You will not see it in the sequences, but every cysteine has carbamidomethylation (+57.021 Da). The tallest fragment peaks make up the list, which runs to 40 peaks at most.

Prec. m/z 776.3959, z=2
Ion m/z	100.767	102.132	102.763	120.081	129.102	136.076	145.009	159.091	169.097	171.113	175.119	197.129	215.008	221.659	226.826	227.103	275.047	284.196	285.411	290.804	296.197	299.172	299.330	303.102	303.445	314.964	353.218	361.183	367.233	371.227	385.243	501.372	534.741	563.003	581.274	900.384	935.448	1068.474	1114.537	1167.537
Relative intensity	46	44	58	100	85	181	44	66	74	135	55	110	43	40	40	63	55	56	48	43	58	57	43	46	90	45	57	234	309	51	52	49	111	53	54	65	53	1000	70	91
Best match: AVITVPAYFNDGER - 99%
Modifications: none
Matched intensity: 65%
Bonds covered: 7 of 13
From protein: Hsp70 family protein (J8J21_20575, A0ABD4Q790)
Position in protein: 90-103
Protein's organism: Mycobacterium tuberculosis
Measured neutral mass: 1550.777 Da
Order not shown by the fragments: A1-V2, P6-A7, Y8-D11, G12-E13
Fragment ions: 120.081 (imm(F)), 136.076 (imm(Y)), 169.097 (internal-PA), 171.113 (b2), 175.119 (y1), 197.129 (internal-VP), 284.196 (b3), 361.183 (y3), 367.233 (b4-18), 385.243 (b4), 534.741 (y9^2+), 900.384 (y7), 1068.474 (y9), 1167.537 (y10)

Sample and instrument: The study covers Homo sapiens and Mycobacterium tuberculosis H37Rv. Proteolysis: trypsin. Acquisition was done on Q Exactive HF-X.